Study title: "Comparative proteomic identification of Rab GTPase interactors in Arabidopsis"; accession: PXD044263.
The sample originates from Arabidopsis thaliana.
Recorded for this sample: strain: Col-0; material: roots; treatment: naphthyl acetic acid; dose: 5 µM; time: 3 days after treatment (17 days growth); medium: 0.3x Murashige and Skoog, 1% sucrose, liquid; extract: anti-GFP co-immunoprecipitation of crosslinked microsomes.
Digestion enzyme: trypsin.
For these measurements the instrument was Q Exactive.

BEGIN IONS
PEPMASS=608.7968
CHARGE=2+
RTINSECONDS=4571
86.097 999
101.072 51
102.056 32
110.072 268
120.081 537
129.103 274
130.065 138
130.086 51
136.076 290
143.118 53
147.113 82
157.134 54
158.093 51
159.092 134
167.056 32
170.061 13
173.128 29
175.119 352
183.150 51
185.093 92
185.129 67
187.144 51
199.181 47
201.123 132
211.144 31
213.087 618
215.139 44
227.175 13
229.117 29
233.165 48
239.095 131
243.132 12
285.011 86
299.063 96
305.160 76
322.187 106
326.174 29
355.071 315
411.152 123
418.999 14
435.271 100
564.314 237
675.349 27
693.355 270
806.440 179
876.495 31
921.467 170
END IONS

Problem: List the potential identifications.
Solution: (-17.03)-QSPDLEEIFR
Posterior probability: 0.99

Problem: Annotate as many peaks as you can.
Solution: {"L/I immonium": 86.097, "Q immonium": 101.072, "E immonium": 102.056, "F immonium": 120.081, "y1-NH3": 158.093, "y1": 175.119, "internal-SP": 185.093, "internal-DL-CO": 201.123, "internal-PD": 213.087, "internal-LE-CO": 215.139, "internal-DL": 229.117, "internal-LE": 243.132, "y2-NH3": 305.160, "y2": 322.187, "b4": 411.152, "y3": 435.271, "y4": 564.314, "y5-H2O": 675.349, "y5": 693.355, "y6": 806.440, "y7": 921.467}

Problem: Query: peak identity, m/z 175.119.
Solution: m/z 175.119 is labelled y1, which refers to the last residue (R), charge 1+.

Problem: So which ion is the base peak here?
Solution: Peak m/z 86.097 -> L/I immonium: the immonium ion of leucine or isoleucine.

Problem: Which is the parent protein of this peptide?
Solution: Hyperosmolality-gated Ca2+ permeable channel 3.1 (OSCA3.1, Q9C8G5), residues 682 to 691 (not unique: other genes encoding it, 2).

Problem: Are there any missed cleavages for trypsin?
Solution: No, none.